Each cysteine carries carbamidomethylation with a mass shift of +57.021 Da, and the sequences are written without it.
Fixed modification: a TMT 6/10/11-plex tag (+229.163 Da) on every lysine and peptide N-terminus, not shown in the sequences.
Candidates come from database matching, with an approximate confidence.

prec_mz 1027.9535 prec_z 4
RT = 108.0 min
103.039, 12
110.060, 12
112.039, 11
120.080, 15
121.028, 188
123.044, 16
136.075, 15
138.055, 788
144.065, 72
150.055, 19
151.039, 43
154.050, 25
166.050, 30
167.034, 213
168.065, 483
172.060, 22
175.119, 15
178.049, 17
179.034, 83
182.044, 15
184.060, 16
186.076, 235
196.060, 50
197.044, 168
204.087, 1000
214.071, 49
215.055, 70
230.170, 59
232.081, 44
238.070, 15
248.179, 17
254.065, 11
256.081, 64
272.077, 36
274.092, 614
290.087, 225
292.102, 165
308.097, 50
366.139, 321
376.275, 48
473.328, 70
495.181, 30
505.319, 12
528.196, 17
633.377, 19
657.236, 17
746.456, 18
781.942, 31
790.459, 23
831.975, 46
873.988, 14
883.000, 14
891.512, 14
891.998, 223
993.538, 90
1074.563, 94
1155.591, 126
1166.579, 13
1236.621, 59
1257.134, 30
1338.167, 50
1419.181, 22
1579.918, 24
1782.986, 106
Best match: FN[Glycan:HexNAc4Hex5NeuAc1NeuGc2]LTEIQEK with an M+1 precursor
ID confidence: 0.90
Mods: an N-glycan of composition HexNAc4Hex5NeuAc1NeuGc2 on N2 | Intensity explained: 75% | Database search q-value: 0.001 | Residues the ladder does not order: F1-E5
Peak identities: y1 +K 376.275, y2 +E 505.319, y3 +Q 633.377, y4 +I 746.456, HexNAc fragment 138.055, HexNAc fragment 144.065, HexNAc-2H2O 168.065, HexNAc-H2O 186.076, HexNAc 204.087, NeuAc-H2O 274.092, NeuGc-H2O 290.087, NeuAc 292.102, NeuGc 308.097, HexHexNAc 366.139, Hex2HexNAc 528.196, HexHexNAcNeuAc 657.236, Y0++ 790.459, Y1++ 891.998, Y2++ 993.538, Y3++ 1074.563, Y4++ 1155.591, Y5++ 1236.621, Y0 1579.918, Y1 1782.986, immonium F 120.080, cleaved tag 230.170

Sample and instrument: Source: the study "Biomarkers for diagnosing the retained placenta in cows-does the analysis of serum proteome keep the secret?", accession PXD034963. Source species: Bos taurus. The sample: material: serum; time: 12-24 h after calving; mixed groups: retained placenta and physiologic puerperium samples plus pooled internal standard. Digested with trypsin. The mass spectrometer used for acquisition was Q Exactive.